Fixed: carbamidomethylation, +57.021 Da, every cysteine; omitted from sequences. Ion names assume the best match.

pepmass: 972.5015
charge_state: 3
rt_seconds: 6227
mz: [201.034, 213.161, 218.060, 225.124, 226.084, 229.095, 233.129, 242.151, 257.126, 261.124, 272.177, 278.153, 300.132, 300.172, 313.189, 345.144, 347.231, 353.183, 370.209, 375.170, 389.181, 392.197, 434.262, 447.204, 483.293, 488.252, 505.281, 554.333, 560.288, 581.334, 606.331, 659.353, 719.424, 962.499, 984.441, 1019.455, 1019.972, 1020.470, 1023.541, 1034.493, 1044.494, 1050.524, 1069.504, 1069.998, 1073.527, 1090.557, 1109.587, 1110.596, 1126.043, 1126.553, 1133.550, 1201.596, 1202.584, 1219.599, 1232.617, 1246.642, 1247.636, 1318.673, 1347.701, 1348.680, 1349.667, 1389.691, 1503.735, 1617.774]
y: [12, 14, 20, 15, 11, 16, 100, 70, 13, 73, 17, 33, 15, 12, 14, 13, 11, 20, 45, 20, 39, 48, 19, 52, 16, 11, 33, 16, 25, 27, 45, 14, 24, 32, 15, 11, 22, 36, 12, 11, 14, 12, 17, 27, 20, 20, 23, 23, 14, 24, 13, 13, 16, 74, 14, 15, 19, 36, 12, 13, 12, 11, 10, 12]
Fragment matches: 278.153 y2, 392.197 y3, 505.281 y4, 606.331 y5, 962.499 y8, 1090.557 y9, 1219.599 y10, 1318.673 y11, 1389.691 y12, 1503.735 y13, 1617.774 y14, 242.151 b2, 370.209 b3, 483.293 b4, 554.333 b5, 261.124 y2-17, 375.170 y3-17, 488.252 y4-17, 1073.527 y9-17, 1201.596 y10-18, 1202.584 y10-17, 225.124 b2-17, 353.183 b3-17, 229.095 internal NN, 257.126 internal QQ, 300.132 internal NNA, 313.189 internal QLA, 345.144 internal TEN
Hits:
  LQQLASTLTENVNNAVEQNELTLNMK	near certain
Modified residues: none
Formula: C122H207N35O45S
Intensity explained: 50%
Residues whose order the peaks leave open: L1-Q2, S6-V12, N19-L21, M25-K26
Looks chimeric with: GCPYWIVACNTDETHSAEQIFSSLK (3+), giving 218.060 b2, 347.231 y3, 434.262 y4, 581.334 y5, 1109.587 y10, 1246.642 y11, 1347.701 y12

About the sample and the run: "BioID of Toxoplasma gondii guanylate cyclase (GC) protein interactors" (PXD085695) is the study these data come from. Taxon: Toxoplasma gondii RH. Sample details: strain: RH; material: tachyzoites (purified from human foreskin fibroblasts); treatment: biotin 160 µM; time: 18 h; medium: D10 medium on human foreskin fibroblasts; extract: streptavidin pull-down of biotinylated proteins, on-bead trypsin digest. enzyme=trypsin. Spectra were acquired on Q Exactive.